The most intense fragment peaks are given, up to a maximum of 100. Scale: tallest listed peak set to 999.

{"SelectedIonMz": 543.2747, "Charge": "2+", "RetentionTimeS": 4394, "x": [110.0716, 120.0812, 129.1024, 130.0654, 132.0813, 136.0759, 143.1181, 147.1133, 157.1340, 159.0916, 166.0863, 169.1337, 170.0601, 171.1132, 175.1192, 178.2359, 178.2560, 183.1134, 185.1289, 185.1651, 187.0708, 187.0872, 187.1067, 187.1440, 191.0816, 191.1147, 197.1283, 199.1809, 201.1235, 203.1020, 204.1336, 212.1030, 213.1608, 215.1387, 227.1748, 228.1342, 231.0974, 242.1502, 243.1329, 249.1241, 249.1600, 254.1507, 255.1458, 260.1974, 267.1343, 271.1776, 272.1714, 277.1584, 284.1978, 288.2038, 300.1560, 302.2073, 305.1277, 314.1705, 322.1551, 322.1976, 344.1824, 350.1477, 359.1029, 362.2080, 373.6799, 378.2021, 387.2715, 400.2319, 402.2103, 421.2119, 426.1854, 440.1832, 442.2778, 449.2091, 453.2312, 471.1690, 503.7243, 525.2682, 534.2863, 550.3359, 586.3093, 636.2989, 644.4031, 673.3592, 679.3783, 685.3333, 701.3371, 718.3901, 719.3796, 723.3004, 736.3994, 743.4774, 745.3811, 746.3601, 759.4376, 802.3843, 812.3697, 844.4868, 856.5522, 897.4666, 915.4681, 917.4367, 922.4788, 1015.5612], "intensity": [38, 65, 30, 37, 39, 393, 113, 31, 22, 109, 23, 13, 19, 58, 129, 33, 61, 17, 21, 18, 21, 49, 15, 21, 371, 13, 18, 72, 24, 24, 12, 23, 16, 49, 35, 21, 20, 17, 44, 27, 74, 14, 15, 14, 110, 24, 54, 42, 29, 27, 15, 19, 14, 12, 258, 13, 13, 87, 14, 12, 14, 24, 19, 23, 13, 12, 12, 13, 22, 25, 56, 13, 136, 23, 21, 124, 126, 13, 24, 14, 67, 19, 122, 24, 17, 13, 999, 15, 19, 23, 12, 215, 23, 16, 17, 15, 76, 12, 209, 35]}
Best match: YWGEYVLR
Confidence in the match: secure
Alternatives: n/a
Formula: C53H72N12O13
Matched intensity: 46%
Measured neutral mass: 1084.535 Da
Peak assignments:
mz,ion
136.08,imm(Y)
159.09,imm(W)
175.12,y1
185.17,internal VL-CO
187.07,internal GE
213.16,internal VL
271.18,y2-NH3
288.20,y2
322.16,a2
350.15,b2
387.27,y3
453.23,y7-NH3++
550.34,y4
679.38,y5
718.39,y6-H2O
719.38,y6-NH3
736.40,y6
922.48,y7
Apparently also in the isolation window: GLLTDWQPR [z=2] - b2 171.11, y2 272.17, b3 284.20, y3 400.23, y4 586.31, y5 701.34, y6 802.38, y7 915.47

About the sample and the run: Origin (species): Moorella thermoacetica ATCC 39073. Recorded for this sample: strain: ATCC 39073. For digestion, trypsin was used. Acquisition: HCD on Orbitrap Fusion Lumos.